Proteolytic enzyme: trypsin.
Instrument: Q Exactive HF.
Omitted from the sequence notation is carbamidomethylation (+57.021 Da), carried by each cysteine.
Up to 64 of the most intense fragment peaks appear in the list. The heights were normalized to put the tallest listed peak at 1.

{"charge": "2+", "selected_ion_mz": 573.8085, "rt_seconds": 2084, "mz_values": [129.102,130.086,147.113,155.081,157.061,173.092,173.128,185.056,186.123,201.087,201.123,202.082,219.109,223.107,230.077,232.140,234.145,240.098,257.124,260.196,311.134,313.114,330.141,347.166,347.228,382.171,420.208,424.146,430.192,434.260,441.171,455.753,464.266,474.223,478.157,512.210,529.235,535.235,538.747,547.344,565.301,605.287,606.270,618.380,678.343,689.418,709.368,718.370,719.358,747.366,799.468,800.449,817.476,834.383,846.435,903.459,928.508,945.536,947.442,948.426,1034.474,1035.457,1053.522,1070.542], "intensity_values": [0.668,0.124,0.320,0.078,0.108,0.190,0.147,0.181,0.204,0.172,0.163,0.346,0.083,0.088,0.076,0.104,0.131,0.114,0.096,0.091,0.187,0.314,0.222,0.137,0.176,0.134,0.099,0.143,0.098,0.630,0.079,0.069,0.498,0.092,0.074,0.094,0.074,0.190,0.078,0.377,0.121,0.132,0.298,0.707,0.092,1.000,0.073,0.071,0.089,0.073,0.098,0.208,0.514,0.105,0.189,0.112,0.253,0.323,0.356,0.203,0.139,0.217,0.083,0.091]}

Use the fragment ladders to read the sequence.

In neutral form, the 2+ precursor at m/z 573.8085 has a mass of 1145.602 Da.

Here is the y series, read from the C-terminus and starting from water plus a proton (19.018):
y1 147.113: +128.095 = K
y2 260.196: +113.083 = L/I
y3 347.228: +87.032 = S
y4 434.260: +87.032 = S
y5 547.344: +113.084 = L/I
y6 618.380: +71.036 = A
y7 689.418: +71.038 = A
y8 817.476: +128.058 = Q
y9 945.536: +128.060 = Q
Beyond the last y ion, up to the whole peptide (MH+): 201.07 = a gap that fits N + S (order open)

With a proton (1.007) as the starting point, the b ladder from the N-terminus reads:
b2 202.082: +201.075 = a gap that fits N + S (order open)
b3 330.141: +128.059 = Q
b5 529.235: +199.094 = a gap that fits A + Q (order open)

From these steps alone: <gap 201.075>QQAALSSLK. L = Leu or Ile.

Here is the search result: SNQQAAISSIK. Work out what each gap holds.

201.075 = SN (calculated 201.075)
The whole peptide comes to 1145.604 Da, against 1145.602 measured.

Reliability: 99%
Marked peaks: 129.102 (y1-H2O), 130.086 (y1-NH3), 147.113 (y1), 173.128 (internal-IS-CO), 185.056 (b2-NH3), 201.123 (internal-IS), 202.082 (b2), 257.124 (internal-QQ), 260.196 (y2), 313.114 (b3-NH3), 330.141 (b3), 347.228 (y3), 434.260 (y4), 441.171 (b4-NH3), 464.266 (y9-H2O 2+), 512.210 (b5-NH3), 529.235 (b5), 547.344 (y5), 618.380 (y6), 689.418 (y7), 799.468 (y8-H2O), 800.449 (y8-NH3), 817.476 (y8), 928.508 (y9-NH3), 945.536 (y9)